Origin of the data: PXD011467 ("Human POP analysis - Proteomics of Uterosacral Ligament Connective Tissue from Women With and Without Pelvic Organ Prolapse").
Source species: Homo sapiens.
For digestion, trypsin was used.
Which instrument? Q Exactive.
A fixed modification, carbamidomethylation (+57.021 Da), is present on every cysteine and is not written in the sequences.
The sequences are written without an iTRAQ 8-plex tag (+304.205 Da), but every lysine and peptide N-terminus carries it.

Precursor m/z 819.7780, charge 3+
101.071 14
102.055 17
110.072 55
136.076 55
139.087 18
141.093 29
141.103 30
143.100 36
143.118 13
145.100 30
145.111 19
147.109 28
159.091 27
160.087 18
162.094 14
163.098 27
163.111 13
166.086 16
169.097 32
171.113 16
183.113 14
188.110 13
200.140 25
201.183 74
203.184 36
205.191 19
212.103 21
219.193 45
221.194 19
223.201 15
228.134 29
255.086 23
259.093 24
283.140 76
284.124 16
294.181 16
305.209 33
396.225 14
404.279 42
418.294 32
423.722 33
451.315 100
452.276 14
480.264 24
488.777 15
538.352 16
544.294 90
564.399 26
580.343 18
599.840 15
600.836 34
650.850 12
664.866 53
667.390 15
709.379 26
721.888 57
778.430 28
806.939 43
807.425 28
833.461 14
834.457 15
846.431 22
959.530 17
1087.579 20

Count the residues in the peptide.
19 residues.

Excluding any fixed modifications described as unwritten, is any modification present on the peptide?
Negative.

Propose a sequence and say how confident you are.
FQEHLQLQNLGINPANIGF - secure, 99%

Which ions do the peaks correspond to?
101.07 = Imm-Q, 102.06 = Imm-E, 110.07 = Imm-H, 166.09 = y1, 283.14 = int NPA, 396.23 = int INPA, 423.72 = b4^2, 452.28 = b1, 480.26 = b5^2, 544.29 = b6^2, 580.34 = b2, 600.84 = b7^2, 664.87 = b8^2, 709.38 = b3, 721.89 = b9^2, 778.43 = b10^2, 806.94 = b11^2, 846.43 = b4, 959.53 = b5, 1087.58 = b6

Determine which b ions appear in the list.
b1, b2, b3, b4, b5, b6, b7, b8, b9, b10 and b11.

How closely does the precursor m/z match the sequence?
From the calculated m/z, 819.7779, an error of +0.1 ppm follows.